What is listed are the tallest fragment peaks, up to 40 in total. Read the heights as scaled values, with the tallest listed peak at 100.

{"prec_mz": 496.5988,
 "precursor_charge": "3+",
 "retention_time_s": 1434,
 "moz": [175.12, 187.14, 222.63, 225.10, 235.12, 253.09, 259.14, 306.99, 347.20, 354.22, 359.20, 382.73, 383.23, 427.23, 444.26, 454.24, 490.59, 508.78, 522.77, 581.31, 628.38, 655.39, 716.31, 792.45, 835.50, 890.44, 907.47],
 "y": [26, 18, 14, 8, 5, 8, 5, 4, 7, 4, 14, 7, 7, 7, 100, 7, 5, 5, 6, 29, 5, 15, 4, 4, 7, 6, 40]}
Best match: TLRVQGHDHPATR
Confidence: 0.99
Formula: C62H102N24O19
Calculated monoisotopic mass: 1486.7753 Da
Explained intensity: 86%
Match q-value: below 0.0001
Protein's organism: Equus caballus
Neutral mass: 1486.775 Da
Residues whose order the peaks leave open: T1-G6, A11-T12
Fragment annotation:
444.26 → y4
907.47 → b8
581.31 → y5
175.12 → y1
187.14 → a2
655.39 → b6
222.63 → y4²⁺
225.10 → internal-HD-CO
253.09 → internal-HD
454.24 → b8²⁺
347.20 → y3
427.23 → y4-NH3
890.44 → b8-NH3
522.77 → b9²⁺
490.59 → precursor-H2O³⁺
235.12 → internal-HP
259.14 → y2-NH3
792.45 → b7
354.22 → b3-NH3

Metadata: Species: Equus caballus. The digest was prepared with trypsin. Fragmentation mode: HCD.